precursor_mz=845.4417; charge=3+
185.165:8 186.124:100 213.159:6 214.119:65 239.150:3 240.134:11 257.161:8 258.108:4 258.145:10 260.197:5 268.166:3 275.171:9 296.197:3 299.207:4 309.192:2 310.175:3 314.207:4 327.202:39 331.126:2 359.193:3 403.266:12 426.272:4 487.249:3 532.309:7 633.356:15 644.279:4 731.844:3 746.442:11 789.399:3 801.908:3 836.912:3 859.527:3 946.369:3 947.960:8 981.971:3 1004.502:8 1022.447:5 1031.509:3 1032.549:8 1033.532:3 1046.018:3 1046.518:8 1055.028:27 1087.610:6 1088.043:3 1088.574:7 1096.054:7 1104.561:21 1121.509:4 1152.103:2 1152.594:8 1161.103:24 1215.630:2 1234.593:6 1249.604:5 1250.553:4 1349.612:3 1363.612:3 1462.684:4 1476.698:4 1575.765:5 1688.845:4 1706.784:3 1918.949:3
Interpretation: NVLVTLYERDEDNNLLTEKQK [very strong]
Mods: none | Molecular formula: C109H180N30O39 | Intensity explained: 78% | Stretches of unproven order: N1-V2, Y7-E8, R9-D12, Q20-K21
Peak assignments: {"186.124": "a(2)", "214.119": "b(2)", "327.202": "b(3)", "1055.028": "y(17)++", "1161.103": "y(19)++", "1104.561": "y(18)++", "633.356": "y(5)", "403.266": "y(3)", "746.442": "y(6)", "258.145": "y(2)-NH3", "275.171": "y(2)", "257.161": "y(2)-H2O", "185.165": "VL-CO internal", "1152.594": "y(19)-NH3++", "947.960": "y(15)++", "1004.502": "y(16)++", "1046.518": "y(17)-NH3++", "532.309": "y(4)", "1096.054": "y(18)-NH3++", "1087.610": "y(9)", "213.159": "VL internal", "426.272": "b(4)", "299.207": "a(3)", "314.207": "LVT internal", "359.193": "TEK internal", "296.197": "LVT-H2O internal", "310.175": "b(3)-NH3", "1046.018": "y(17)-H2O++", "801.908": "y(13)++", "859.527": "y(7)", "487.249": "TEKQ internal", "309.192": "b(3)-H2O", "1152.103": "y(19)-H2O++"}

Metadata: The sample derives from Homo sapiens. Sample details: strain: primary adipose-derived stem cells; medium: StemPro E8 serum- and albumin-free medium; time: 24 h preconditioning; method: nanoUPLC C18 reversed phase, Q Exactive Plus, positive mode, label-free. Digested with trypsin. Fragmented using HCD.